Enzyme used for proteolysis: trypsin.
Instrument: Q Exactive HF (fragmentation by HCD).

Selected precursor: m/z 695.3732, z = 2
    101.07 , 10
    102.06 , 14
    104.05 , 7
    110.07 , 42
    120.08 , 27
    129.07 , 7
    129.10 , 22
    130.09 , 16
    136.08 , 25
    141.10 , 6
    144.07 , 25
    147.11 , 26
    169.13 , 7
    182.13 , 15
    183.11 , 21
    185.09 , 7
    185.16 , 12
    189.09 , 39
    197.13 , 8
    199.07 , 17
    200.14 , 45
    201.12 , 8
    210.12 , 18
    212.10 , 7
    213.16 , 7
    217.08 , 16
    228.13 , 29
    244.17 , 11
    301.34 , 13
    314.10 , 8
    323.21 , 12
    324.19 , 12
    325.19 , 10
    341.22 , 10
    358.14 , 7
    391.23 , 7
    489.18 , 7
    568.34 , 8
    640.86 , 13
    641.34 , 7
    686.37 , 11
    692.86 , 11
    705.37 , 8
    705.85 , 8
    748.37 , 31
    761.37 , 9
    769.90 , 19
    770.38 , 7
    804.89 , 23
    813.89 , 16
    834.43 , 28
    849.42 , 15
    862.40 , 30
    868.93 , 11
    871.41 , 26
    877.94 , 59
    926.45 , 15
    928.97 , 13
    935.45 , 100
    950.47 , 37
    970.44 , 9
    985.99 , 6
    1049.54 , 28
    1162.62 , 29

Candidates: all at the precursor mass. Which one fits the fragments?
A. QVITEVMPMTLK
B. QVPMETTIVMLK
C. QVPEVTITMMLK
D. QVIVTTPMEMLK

Result: D, QVIVTTPMEMLK.

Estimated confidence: good
Fragment ions:
ion	m/z
y1	147.11
y3	391.23
y6	748.37
y7	849.42
y8	950.47
y9	1049.54
y10	1162.62
b2	228.13
b3	341.22
y1-H2O	129.10
y1-NH3	130.09
b2-H2O	210.12
b3-H2O	323.21
b3-NH3	324.19
a1	101.07
a2	200.14
parent-H2O^2	686.37
int PME	358.14
int PMEM	489.18
imm E	102.06
imm M	104.05